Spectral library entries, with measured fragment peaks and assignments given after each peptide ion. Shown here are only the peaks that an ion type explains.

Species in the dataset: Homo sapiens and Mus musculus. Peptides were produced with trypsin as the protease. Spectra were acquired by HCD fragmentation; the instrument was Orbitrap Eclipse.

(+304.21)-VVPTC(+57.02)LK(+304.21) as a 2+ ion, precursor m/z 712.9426
305.214 39 intact tag
341.128 5 int(PTC(+57.02)-H2O)
359.138 8 int(PTC(+57.02))
376.288 40 a1
404.283 100 b1
451.320 52 y1
475.356 8 a2
503.351 59 b2
564.404 13 y2
724.435 13 y3
825.483 5 y4
861.479 7 b5
922.535 67 y5
1021.604 15 y6
P(correct): 0.99

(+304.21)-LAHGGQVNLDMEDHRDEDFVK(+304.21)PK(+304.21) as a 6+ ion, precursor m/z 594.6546
120.081 19 Imm-F
274.690 27 y2^2+
305.214 38 intact tag
313.701 22 b3^2+
342.211 16 b4^2+
370.722 25 b5^2+
418.298 22 b1
434.751 100 b6^2+
451.320 55 y1
484.286 35 b7^2+
489.335 42 b2
490.840 18 y3^2+
541.307 43 b8^2+
548.373 61 y2
626.394 15 b3
627.027 17 y10^3+
655.362 13 b10^2+
655.863 18 b10^2+ isotope
790.405 10 y14^3+
P(correct): 0.99

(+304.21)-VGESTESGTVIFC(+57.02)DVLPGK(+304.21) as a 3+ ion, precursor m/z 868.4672
120.081 12 Imm-F
276.065 16 int(C(+57.02)D)
303.201 9 y3^2+
305.215 16 intact tag
404.283 17 b1
423.133 16 int(FC(+57.02)D)
451.320 27 y1
461.305 18 b2
508.342 22 y2
590.347 18 b3
605.395 100 y3
677.379 14 b4
718.478 12 y4
760.416 9 b5-H2O
778.426 13 b5
907.469 26 b6
994.502 8 b7
1051.522 9 b8
1134.560 30 b9-H2O
1152.571 18 b9
1233.628 9 b10-H2O
1251.640 11 b10
P(correct): 0.99

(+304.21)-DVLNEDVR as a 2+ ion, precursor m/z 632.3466
158.092 5 y1-NH3
175.119 28 y1
228.134 2 int(LN)
244.093 4 int(NE)
257.161 7 y2-NH3
274.187 100 y2
305.215 2 intact tag
359.120 3 int(NED)
372.188 2 y3-NH3
389.215 5 y3
420.241 16 b1
491.315 3 a2
519.310 13 b2
615.273 3 y5-NH3
745.384 3 y6
746.437 5 b4
844.452 28 y7
875.479 2 b5
990.506 15 b6
P(correct): 0.99

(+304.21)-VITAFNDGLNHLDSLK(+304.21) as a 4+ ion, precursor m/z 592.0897
120.081 90 Imm-F
230.077 8 int(ND)
252.109 7 int(NH)
305.215 23 intact tag
376.288 24 a1
404.283 100 b1
451.320 9 y1
508.807 11 y6^2+
517.367 53 b2
565.828 8 y7^2+
600.405 43 b3-H2O
618.415 47 b3
650.881 20 y9^2+
651.436 12 y3
671.442 14 b4-H2O
689.452 40 b4
708.395 8 y10^2+
756.903 7 y11-NH3^2+
765.417 12 y11^2+
766.463 17 y4
879.547 19 y5
1016.606 9 y6
P(correct): 0.99